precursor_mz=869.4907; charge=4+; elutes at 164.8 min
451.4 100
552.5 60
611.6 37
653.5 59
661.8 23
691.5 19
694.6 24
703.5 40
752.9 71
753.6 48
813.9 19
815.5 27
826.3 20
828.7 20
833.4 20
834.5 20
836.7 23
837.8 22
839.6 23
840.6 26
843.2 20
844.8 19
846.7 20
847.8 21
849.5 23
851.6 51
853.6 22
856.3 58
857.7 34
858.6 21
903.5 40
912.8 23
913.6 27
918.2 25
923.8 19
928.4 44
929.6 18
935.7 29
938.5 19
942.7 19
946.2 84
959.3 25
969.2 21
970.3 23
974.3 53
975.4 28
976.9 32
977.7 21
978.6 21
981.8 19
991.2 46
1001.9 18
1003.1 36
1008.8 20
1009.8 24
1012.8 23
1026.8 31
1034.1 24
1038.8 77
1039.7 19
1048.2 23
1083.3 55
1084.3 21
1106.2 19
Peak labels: 451.4: y1 | 552.5: y2 | 653.5: y3 | 938.5: y6 | 1009.8: y7 | 856.3: y14(2+) | 912.8: y15(2+) | 976.9: y16(2+) | 1026.8: y17(2+) | 815.5: b5 | 978.6: b6 | 991.2: b16(2+) | 1083.3: b18(2+) | 1038.8: b17-H2O(2+)
Possible peptides:
1. [TMTpro]-VIQGLYSGVTTVELDTLAAETAATLTTK[TMTpro] [90%]
Modified residues: a TMTpro tag on the N-terminus and a TMTpro tag on K28
Precursor error: -0.8 ppm
Matched intensity: 31%
Cleavages seen: 13 of 27
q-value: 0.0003
Protein: Ribonucleoside-diphosphate reductase large subunit (RRM1, P23921)
Order not shown by the fragments: V1-L5, S7-T11, D15-T16, L17-A18, A19-T21, A23-L25

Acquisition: Sample: Homo sapiens. Digestion enzyme: trypsin. The peptide ions were fragmented by CID; the mass spectrometer was Orbitrap Fusion Lumos. Fragment tolerance: 0.5 m/z.